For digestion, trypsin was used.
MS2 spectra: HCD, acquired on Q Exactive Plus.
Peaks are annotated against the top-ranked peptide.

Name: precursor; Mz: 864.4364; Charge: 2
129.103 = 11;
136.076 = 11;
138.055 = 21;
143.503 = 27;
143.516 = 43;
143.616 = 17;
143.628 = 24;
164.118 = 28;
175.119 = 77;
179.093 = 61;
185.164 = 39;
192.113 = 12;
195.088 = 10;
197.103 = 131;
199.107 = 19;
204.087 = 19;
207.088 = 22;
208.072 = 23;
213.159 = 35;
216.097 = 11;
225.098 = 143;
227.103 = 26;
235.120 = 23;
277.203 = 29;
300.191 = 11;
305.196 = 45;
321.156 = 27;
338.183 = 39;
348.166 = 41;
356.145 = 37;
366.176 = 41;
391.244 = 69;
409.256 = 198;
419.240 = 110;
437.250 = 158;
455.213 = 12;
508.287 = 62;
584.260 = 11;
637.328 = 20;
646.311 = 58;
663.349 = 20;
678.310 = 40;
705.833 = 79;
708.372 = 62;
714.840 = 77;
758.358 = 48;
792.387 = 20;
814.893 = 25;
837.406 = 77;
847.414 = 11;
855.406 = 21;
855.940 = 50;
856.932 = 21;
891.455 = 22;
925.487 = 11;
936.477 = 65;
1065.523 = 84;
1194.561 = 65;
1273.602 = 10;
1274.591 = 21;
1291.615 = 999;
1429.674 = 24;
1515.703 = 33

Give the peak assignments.
y1 175.12
y2 338.18
y4 508.29
y5 637.33
y6 708.37
y7 837.41
y8 936.48
y9 1065.52
y10 1194.56
y12^2+ 714.84
y13 1515.70
y13^2+ 758.36
y14^2+ 814.89
b2 213.16
b3 300.19
b4 437.25
b6 663.35
b7 792.39
b8 891.46
b12 1291.62
b12^2+ 646.31
y2-NH3 321.16
y11-NH3 1274.59
y12-H2O^2+ 705.83
b4-H2O 419.24
b12-H2O 1273.60
a2 185.16
a4 409.26
internal SH-CO 197.10
internal PE-CO 199.11
internal SH-H2O 207.09
internal SH 225.10
internal PE 227.10
internal HP 235.12
internal PEE 356.15
internal PEEV 455.21
immonium Y 136.08

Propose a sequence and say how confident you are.
VLSHPEEVEAEAVYR
Confidence: secure

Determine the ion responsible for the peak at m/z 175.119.
The peak at m/z 175.119 is y1: the last residue (R), charge 1+.

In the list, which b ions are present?
b2, b3, b4, b6, b7, b8 and b12.

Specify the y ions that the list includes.
y1, y2, y4, y5, y6, y7, y8, y9, y10, y12, y13 and y14.

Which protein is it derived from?
Dihydropyrimidinase-related protein 4 (Dpysl4, O35098), residues 224 to 238.